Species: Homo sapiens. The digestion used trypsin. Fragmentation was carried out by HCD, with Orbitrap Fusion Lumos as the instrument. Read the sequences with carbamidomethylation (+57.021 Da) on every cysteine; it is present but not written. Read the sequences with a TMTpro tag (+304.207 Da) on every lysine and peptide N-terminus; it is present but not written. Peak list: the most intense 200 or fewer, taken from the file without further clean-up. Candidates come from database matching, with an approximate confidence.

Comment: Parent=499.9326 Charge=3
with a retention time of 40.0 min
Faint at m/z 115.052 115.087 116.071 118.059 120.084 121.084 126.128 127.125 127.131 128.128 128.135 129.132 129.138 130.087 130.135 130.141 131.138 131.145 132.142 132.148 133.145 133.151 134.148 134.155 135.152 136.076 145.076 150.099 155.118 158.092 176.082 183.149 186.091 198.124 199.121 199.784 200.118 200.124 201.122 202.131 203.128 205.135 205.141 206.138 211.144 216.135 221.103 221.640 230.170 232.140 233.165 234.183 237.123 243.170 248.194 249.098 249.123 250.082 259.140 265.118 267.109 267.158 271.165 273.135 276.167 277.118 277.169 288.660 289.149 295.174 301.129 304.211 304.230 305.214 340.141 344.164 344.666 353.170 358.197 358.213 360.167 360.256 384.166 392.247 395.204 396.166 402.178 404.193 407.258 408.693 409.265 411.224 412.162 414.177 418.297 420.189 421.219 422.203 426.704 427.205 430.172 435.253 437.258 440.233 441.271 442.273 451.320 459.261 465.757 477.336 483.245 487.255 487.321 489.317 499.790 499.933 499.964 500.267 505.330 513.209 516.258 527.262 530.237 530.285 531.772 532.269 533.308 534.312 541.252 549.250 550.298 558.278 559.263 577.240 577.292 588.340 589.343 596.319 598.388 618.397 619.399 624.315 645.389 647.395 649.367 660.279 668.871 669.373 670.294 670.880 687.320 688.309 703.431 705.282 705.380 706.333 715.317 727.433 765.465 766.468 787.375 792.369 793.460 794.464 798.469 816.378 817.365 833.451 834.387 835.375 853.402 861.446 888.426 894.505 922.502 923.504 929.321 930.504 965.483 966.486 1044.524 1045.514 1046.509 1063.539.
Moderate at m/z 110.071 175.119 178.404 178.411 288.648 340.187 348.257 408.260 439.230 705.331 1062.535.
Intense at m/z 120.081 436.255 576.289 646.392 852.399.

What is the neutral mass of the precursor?
Result 1496.776 Da; calc: (m/z − 1.00728) × 3.

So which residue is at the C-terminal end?
Residue: arginine (R).

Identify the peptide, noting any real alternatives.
{"MPLFEHYTR": "99%"}

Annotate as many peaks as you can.
imm H	110.07
imm F	120.08
imm F M+1	121.08
reporter	126.13
reporter	127.13
reporter	127.13
reporter	128.13
reporter	128.14
reporter	129.13
reporter	129.14
reporter	130.14
reporter	130.14
reporter	131.14
reporter	131.15
reporter	132.14
reporter	132.15
reporter	133.15
reporter	133.15
reporter	134.15
reporter	134.16
reporter	135.15
imm Y	136.08
y1-NH3	158.09
y1	175.12
internal PL-CO	183.15
internal PL	211.14
internal YT-CO	237.12
internal EH-H2O	249.10
internal FE-CO	249.12
y2-NH3	259.14
internal YT	265.12
internal EH	267.11
internal HY-CO	273.14
y2	276.17
internal FE	277.12
y2 M+1	277.17
y4++	288.65
y4++ M+1	289.15
internal HY	301.13
intact tag	305.21
y5-H2O++	344.16
y5-H2O++ M+1	344.67
y5++	353.17
internal PLF	358.21
internal HYT-H2O	384.17
internal FEH-H2O	396.17
internal HYT	402.18
a1	408.26
a1 M+1	409.27
internal EHY-H2O	412.16
internal FEH	414.18
y3-H2O	421.22
y3-NH3	422.20
y6++	426.70
y6++ M+1	427.21
internal EHY	430.17
b1	436.26
b1 M+1	437.26
y3	439.23
y3 M+1	440.23
y7++	483.25
internal PLFE	487.26
parent+++	499.93
parent+++ M+1	500.27
internal LFEH	527.26
b6++	530.29
y8++	531.77
y8++ M+1	532.27
b2	533.31
b2 M+1	534.31
y4-H2O	558.28
y4-NH3	559.26
y4	576.29
internal FEHY	577.24
y4 M+1	577.29
a3	618.40
a3 M+1	619.40
internal PLFEH	624.32
b3	646.39
b3 M+1	647.40
y5-H2O	687.32
y5-NH3	688.31
y5	705.33
y5 M+1	706.33
a4	765.47
a4 M+1	766.47
internal PLFEHY	787.38
b4	793.46
b4 M+1	794.46
y6-H2O	834.39
y6-NH3	835.38
y6	852.40
y6 M+1	853.40
a5	894.51
b5	922.50
b5 M+1	923.50
y7	965.48
y7 M+1	966.49
y8-H2O	1044.52
y8-NH3	1045.51
y8-NH3 M+1	1046.51
y8	1062.54
y8 M+1	1063.54

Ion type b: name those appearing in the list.
b1, b2, b3, b4, b5 and b6.

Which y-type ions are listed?
y1, y2, y3, y4, y5, y6, y7 and y8.

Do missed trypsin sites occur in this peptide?
Missed cleavages: none.